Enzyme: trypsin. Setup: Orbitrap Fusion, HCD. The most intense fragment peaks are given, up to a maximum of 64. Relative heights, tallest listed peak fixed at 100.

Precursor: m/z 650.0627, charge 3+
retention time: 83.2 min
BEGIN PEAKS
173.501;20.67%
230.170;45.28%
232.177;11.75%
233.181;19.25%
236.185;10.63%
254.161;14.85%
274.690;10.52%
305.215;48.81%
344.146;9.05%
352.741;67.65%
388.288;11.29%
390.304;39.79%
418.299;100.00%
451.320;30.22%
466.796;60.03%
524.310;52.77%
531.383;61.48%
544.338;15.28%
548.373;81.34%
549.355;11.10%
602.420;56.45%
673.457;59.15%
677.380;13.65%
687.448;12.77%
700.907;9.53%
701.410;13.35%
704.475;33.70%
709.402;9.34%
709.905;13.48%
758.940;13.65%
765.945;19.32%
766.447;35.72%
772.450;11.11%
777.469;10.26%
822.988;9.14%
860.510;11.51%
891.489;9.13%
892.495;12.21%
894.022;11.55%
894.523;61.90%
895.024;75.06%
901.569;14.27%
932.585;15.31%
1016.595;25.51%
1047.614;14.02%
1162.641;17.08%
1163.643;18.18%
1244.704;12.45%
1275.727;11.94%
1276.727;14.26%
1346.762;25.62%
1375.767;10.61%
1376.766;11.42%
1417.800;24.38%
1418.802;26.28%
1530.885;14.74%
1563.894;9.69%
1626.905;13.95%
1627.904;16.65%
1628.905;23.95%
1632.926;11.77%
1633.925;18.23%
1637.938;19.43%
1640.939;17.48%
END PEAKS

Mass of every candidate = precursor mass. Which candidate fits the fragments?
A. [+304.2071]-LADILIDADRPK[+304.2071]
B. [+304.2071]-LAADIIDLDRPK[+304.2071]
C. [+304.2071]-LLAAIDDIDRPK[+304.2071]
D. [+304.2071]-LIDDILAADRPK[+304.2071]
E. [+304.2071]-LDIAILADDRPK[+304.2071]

Answer: C

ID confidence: near certain, 99%
Peak identities:
451.32	y1
548.37	y2
274.69	y2^2
704.48	y3
352.74	y3^2
932.59	y5
466.80	y5^2
1047.61	y6
524.31	y6^2
1162.64	y7
1275.73	y8
1346.76	y9
1417.80	y10
709.40	y10^2
1530.89	y11
765.95	y11^2
418.30	b1
531.38	b2
602.42	b3
673.46	b4
901.57	b6
1016.60	b7
1244.70	b9
700.91	b10^2
687.45	y3-17
390.30	a1
254.16	int RP
344.15	int IDD
305.22	whole tag
701.41	b10^2 M+1
709.91	y10^2 M+1
766.45	y11^2 M+1
1163.64	y7 M+1
1276.73	y8 M+1
1418.80	y10 M+1